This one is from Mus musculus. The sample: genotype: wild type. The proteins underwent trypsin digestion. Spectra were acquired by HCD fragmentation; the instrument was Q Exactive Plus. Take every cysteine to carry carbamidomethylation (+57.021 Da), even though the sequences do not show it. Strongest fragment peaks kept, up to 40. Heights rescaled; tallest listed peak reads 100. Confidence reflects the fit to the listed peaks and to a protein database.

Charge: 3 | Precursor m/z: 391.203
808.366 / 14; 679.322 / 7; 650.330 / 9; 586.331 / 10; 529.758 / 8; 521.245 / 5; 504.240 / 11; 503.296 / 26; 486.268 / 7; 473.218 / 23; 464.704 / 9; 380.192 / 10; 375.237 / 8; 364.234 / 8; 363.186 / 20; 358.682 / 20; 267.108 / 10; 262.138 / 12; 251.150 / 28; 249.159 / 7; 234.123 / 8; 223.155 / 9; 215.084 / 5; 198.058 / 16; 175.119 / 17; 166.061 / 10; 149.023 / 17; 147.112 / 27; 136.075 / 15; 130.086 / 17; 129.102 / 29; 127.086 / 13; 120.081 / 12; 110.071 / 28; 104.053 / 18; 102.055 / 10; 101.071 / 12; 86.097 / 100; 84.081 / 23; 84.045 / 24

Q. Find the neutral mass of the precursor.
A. A neutral mass of 1170.587 Da follows from (m/z − 1.00728) × 3.

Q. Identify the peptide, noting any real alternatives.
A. ILHESTQTDK (prob. 99%)

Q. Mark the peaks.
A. imm(E-H2O) = 84.045, imm(K-NH3) = 84.081, imm(L/I) = 86.097, imm(Q) = 101.071, imm(E) = 102.055, imm(H) = 110.071, y1-H2O = 129.102, y1-NH3 = 130.086, y1 = 147.112, int LH-CO = 223.155, int LH = 251.150, y2 = 262.138, int HE = 267.108, y3 = 363.186, b3 = 364.234, int LHE = 380.192, y8-NH3++ = 464.704, y8++ = 473.218, b9-H2O++ = 504.240, y9-NH3++ = 521.245, y9++ = 529.758, y6 = 679.322, y7 = 808.366

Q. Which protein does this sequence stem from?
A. Monofunctional C1-tetrahydrofolate synthase, mitochondrial (Mthfd1l, Q3V3R1), residues 506 to 515.

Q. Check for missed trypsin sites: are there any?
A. No.

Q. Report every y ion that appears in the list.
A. y1, y2, y3, y6, y7, y8 and y9.

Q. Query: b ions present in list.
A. b3.